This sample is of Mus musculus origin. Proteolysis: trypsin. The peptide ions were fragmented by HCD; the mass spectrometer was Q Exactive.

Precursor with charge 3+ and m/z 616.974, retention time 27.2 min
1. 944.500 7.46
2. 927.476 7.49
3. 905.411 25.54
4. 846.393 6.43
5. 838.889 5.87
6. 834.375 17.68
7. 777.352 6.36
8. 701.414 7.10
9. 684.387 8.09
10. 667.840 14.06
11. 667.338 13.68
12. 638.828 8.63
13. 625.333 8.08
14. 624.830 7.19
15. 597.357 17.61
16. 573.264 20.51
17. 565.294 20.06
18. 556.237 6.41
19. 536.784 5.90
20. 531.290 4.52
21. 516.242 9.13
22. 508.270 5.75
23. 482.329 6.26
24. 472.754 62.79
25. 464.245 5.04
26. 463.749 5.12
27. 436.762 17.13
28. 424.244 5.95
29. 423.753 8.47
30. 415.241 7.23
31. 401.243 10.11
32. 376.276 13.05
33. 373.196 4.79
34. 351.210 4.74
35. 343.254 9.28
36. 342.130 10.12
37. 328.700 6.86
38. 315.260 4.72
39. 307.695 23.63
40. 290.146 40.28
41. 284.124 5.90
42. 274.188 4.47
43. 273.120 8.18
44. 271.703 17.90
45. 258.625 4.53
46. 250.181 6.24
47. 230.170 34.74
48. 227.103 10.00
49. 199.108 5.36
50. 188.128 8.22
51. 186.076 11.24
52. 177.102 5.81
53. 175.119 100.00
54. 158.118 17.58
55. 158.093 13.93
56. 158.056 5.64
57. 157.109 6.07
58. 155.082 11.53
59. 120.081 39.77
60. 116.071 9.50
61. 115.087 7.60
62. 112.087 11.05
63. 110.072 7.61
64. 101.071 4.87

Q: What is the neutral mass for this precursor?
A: Neutral mass = 3 × (m/z − 1.00728) = 1847.900 Da.

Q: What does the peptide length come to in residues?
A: A total of 15 residues.

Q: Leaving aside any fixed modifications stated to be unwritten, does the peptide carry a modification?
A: Yes, it bears a TMT 6/10/11-plex tag on the N-terminus.

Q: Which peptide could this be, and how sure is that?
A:
  [TMT6plex]-LRDSQDAGGFGPEDR	99%

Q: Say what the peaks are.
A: y_1 (175.12); b_6^2 (472.75); y_2 (290.15); immonium F (120.08); whole tag (230.17); y_9 (905.41); b_3^2 (307.70); y_5 (573.26); b_9^2 (565.29); y_8 (834.38); b_3-NH3 (597.36); b_11^2 isotope (667.84); y_1-NH3 (158.09); b_11^2 (667.34); int GP (155.08); immonium R-NH3 (112.09); int PED (342.13); int PE (227.10); b_1 (343.25); y_4 (516.24); b_10^2 (638.83); y_2-NH3 (273.12); b_4-NH3 (684.39); b_6-NH3 (927.48); b_6 (944.50); b_5^2 (415.24); b_4 (701.41); y_5-NH3 (556.24); y_7 (777.35); b_2-NH3 (482.33); b_2^2 (250.18); y_1-H2O (157.11); int GPE (284.12); b_8^2 (536.78); b_7^2 (508.27); int PE-CO (199.11); b_6-H2O^2 (463.75); b_6-NH3^2 (464.25); immonium Q (101.07); b_4^2 (351.21); a_1 (315.26); y_4^2 (258.63)

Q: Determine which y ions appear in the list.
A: y1, y2, y4, y5, y7, y8 and y9.

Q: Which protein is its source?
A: Plectin (Plec, Q9QXS1), residues 1082 to 1096.

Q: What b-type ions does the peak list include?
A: b1, b2, b3, b4, b5, b6, b7, b8, b9, b10 and b11.